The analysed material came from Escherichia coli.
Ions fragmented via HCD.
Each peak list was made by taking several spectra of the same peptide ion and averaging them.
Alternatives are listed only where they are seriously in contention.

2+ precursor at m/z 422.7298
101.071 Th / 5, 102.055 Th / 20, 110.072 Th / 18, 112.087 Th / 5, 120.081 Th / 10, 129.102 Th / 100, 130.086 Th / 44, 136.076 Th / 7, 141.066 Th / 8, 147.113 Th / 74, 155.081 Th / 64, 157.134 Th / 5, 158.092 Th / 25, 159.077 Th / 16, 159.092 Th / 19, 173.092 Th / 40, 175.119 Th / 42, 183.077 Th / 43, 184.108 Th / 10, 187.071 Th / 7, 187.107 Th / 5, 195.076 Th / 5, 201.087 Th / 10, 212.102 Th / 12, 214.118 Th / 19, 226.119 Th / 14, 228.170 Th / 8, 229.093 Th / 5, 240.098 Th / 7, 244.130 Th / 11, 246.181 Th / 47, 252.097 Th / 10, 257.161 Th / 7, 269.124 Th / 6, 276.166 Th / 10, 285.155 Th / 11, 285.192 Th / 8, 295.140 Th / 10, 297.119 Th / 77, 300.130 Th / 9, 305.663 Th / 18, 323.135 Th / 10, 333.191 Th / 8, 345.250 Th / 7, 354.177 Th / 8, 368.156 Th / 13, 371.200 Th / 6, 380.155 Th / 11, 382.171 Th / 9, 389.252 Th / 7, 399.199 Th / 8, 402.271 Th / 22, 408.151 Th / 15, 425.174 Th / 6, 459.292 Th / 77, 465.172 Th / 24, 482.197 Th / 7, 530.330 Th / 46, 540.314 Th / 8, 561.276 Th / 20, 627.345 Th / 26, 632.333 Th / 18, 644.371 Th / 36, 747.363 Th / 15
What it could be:
  EANAGGVVK (prob. 0.99)
Mods: none
Calculated monoisotopic mass: 843.4450 Da
Share of listed intensity explained: 58%
Bonds covered: 7 of 8
Identified fragments: y1 (147.113); y2 (246.181); y3 (345.250); y4 (402.271); y5 (459.292); y6 (530.330); y7 (644.371); b2 (201.087); y1-H2O (129.102); y1-NH3 (130.086); y2-H2O (228.170); y7-NH3 (627.345); b2-H2O (183.077); b3-H2O (297.119); b4-H2O (368.156); b5-H2O (425.174); b6-H2O (482.197); a1 (102.055); a2 (173.092); int. GGV (214.118); int. AGGV (285.155); int. NAGG (300.130)